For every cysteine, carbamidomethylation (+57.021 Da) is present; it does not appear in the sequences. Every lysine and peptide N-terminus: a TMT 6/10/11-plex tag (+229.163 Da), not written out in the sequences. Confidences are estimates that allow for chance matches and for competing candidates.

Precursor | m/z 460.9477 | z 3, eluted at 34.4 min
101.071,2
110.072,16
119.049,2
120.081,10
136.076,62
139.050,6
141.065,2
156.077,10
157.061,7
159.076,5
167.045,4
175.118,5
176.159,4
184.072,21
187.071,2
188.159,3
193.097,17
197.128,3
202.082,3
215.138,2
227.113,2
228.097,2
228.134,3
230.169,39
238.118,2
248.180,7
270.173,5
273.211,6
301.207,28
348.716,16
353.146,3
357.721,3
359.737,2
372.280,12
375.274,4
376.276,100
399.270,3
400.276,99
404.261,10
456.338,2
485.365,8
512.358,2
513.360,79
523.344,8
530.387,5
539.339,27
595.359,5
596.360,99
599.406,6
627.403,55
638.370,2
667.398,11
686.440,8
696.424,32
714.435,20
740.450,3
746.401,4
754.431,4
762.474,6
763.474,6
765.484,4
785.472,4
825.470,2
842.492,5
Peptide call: AVINSAGYK, probability 0.99
Modified residues: only the fixed ones | Monoisotopic mass: 1379.8178 Da | Precursor error: +2.5 ppm | Backbone bonds with an ion: 8 of 8 | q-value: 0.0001 | Protein: Protein Niban 2 (NIBAN2, Q96TA1) | Protein positions: 115-123 | Species: Homo sapiens | Measured neutral mass: 1379.821 Da | Stretches of unproven order: none
Ions assigned: y1 = 376.276, b2 = 400.276, y3 = 596.360, b3 = 513.360, imm(Y) = 136.076, b4 = 627.403, tag ion = 230.169, b5-18 = 696.424, b1 = 301.207, y2 = 539.339, internal NS-18 = 184.072, b5 = 714.435, a2 = 372.280, y4 = 667.398, a3 = 485.365, a5 = 686.440, a1 = 273.211, a4 = 599.406, b7 = 842.492, y2^2+ = 270.173, internal SA = 159.076, y5 = 754.431, b6 = 785.472, internal IN = 228.134, internal NS = 202.082, b7-17 = 825.470, internal SA-18 = 141.065

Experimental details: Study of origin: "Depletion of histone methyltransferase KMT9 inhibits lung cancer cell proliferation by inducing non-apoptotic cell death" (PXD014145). Organism: Homo sapiens. Conditions of this sample: strain: A549; material: cells; time: 3 days after transfection; medium: DMEM with 10% fetal calf serum; mixed conditions: siControl and siKMT9alpha knock-down, 4 replicates each. The sample was digested using trypsin. The instrument was Q Exactive, and the fragmentation method was HCD.